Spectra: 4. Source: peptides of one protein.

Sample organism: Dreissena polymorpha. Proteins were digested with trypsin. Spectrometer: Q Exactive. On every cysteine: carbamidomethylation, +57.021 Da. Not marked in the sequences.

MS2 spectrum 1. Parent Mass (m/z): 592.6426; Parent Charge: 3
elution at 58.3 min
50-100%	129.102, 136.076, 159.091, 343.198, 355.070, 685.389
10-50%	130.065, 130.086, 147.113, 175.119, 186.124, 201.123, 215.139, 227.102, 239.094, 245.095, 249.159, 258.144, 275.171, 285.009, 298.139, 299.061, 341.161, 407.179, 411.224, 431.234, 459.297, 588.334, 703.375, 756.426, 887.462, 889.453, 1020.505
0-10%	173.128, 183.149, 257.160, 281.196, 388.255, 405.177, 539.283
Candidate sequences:
- GKLYSPGWMAPEALQK (very high)
Assignments: 129.10 (y1-H2O), 130.09 (y1-NH3), 136.08 (imm Y), 147.11 (y1), 159.09 (imm W), 186.12 (b2), 227.10 (int(PE)), 257.16 (y2-H2O), 258.14 (y2-NH3), 275.17 (y2), 281.20 (b3-H2O), 298.14 (int(APE)), 341.16 (int(PGW)), 343.20 (y6^2), 388.26 (y3), 405.18 (int(YSPG)), 411.22 (int(PEAL)), 459.30 (y4), 539.28 (int(PEALQ)), 588.33 (y5), 685.39 (y6), 703.38 (b7), 756.43 (y7), 887.46 (y8), 889.45 (b8), 1020.51 (b9)

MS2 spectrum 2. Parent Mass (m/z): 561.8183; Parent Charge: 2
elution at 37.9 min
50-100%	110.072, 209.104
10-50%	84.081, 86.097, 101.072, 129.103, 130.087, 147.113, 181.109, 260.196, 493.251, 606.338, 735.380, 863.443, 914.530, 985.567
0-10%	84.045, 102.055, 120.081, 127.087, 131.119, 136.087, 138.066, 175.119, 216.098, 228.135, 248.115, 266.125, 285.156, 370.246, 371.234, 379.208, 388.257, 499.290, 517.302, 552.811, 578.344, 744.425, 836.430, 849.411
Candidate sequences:
- HAGINIEQLK (very high)
Assignments: 84.05 (imm E-H2O), 84.08 (imm K-NH3), 86.10 (imm L/I), 101.07 (imm Q), 102.06 (imm E), 110.07 (imm H), 129.10 (y1-H2O), 130.09 (y1-NH3), 147.11 (y1), 181.11 (a2), 209.10 (b2), 228.14 (int(IN)), 248.12 (b3-H2O), 260.20 (y2), 266.13 (b3), 285.16 (int(GIN)), 370.25 (y3-H2O), 371.23 (y3-NH3), 379.21 (b4), 388.26 (y3), 493.25 (b5), 499.29 (y4-H2O), 517.30 (y4), 552.81 (parent-H2O^2), 578.34 (a6), 606.34 (b6), 735.38 (b7), 744.43 (y6), 863.44 (b8), 914.53 (y8), 985.57 (y9)

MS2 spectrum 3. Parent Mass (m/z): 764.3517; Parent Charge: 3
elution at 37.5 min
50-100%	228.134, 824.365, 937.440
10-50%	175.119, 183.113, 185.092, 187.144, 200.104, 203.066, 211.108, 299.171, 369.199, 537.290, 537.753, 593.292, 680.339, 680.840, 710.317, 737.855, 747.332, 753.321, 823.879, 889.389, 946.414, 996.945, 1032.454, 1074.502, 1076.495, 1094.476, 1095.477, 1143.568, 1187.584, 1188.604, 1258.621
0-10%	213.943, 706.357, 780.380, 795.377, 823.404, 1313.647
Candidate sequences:
- INATNMGDDTALHLACSHGHR (very high)
Assignments: 175.12 (y1), 211.11 (b2-NH3), 228.13 (b2), 299.17 (b3), 369.20 (y3), 537.75 (y9^2), 593.29 (y5), 680.34 (y12^2), 680.84 (y12^2 isotope), 737.86 (y13^2), 753.32 (y6), 823.88 (y15^2), 824.37 (y7), 889.39 (y16^2), 937.44 (y8), 946.41 (y17^2), 996.95 (y18^2), 1032.45 (y19^2), 1074.50 (y9), 1187.58 (y10), 1258.62 (y11)

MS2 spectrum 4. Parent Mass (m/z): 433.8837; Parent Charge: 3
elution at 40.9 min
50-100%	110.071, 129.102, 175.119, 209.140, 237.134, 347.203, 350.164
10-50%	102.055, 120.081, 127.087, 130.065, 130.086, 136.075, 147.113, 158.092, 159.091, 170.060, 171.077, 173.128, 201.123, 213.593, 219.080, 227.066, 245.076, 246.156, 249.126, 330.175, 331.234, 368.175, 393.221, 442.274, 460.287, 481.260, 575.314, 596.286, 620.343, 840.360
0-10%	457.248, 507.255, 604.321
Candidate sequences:
- HVMIDEDLTAR (very high)
Assignments: 102.06 (imm E), 110.07 (imm H), 158.09 (y1-NH3), 175.12 (y1), 209.14 (a2), 227.07 (int(DE-H2O)), 237.13 (b2), 245.08 (int(DE)), 246.16 (y2), 330.18 (y3-NH3), 347.20 (y3), 350.16 (b3-H2O), 368.18 (b3), 442.27 (y4-H2O), 460.29 (y4), 481.26 (b4), 575.31 (y5), 596.29 (b5), 840.36 (b7)

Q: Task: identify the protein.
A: Protein kinase domain-containing protein (DPMN_108067, A0A9D4K8C6).

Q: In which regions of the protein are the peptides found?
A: INATNMGDDTALHLACSHGHR (60-80), HAGINIEQLK (184-193), HVMIDEDLTAR (321-331), GKLYSPGWMAPEALQK (345-360).

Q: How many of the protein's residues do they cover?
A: Out of 445 residues, 58; that is 13%.